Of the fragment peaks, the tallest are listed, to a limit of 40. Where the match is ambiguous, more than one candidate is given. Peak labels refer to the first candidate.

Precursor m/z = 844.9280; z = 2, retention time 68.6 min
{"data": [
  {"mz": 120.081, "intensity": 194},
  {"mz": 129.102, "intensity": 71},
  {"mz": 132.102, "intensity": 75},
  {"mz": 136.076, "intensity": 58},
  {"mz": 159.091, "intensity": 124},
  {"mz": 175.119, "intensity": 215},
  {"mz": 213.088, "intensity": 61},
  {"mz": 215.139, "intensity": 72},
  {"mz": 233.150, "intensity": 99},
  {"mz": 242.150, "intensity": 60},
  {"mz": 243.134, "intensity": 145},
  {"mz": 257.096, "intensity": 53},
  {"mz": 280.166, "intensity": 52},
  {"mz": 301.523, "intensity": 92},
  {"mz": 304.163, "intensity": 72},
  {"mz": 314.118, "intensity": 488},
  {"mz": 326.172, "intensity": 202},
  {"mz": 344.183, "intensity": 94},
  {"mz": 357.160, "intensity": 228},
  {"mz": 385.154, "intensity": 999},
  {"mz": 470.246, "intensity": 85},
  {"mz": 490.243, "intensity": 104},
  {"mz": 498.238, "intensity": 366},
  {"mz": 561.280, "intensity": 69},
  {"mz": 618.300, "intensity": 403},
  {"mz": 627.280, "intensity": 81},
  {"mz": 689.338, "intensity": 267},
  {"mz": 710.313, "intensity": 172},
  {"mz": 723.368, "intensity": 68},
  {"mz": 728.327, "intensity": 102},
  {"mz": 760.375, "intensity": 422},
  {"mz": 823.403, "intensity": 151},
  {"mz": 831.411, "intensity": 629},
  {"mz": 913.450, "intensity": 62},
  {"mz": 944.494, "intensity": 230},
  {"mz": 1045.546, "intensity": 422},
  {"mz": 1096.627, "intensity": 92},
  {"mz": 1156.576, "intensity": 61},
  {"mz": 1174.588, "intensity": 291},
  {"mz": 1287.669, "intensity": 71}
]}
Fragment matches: y1 +R = 175.119, y2 +E = 304.163, y3 +W = 490.243, y4 +A = 561.280, y5 +G = 618.300, y6 +A = 689.338, y7 +A = 760.375, y8 +A = 831.411, y9 +L = 944.494, y10 +T = 1045.546, y11 +E = 1174.588, y12 +L = 1287.669, y11-H2O = 1156.576, TL internal = 215.139, LGA internal = 242.150, LE internal = 243.134, LET-H2O internal = 326.172, LET internal = 344.183, imm. W = 159.091
Sequence: C(+57.02)LGALETLAAAGAWER (99%)
Modified residues: carbamidomethylation on C1; Calculated mass: 1687.8352 Da; Precursor mass error: +3.7 ppm; Explained intensity: 52%; Bond coverage: 12 of 15; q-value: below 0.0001; Observed mass: 1687.841 Da

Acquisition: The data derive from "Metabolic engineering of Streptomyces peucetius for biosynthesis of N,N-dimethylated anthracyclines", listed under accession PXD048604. Species sampled: Streptomyces peucetius subsp. caesius. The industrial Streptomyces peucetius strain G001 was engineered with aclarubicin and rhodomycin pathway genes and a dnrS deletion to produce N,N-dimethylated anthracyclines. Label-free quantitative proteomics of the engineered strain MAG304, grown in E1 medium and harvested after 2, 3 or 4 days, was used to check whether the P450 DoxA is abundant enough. The peptides come from proteins digested with trypsin. Run on Q Exactive HF, fragmented with HCD.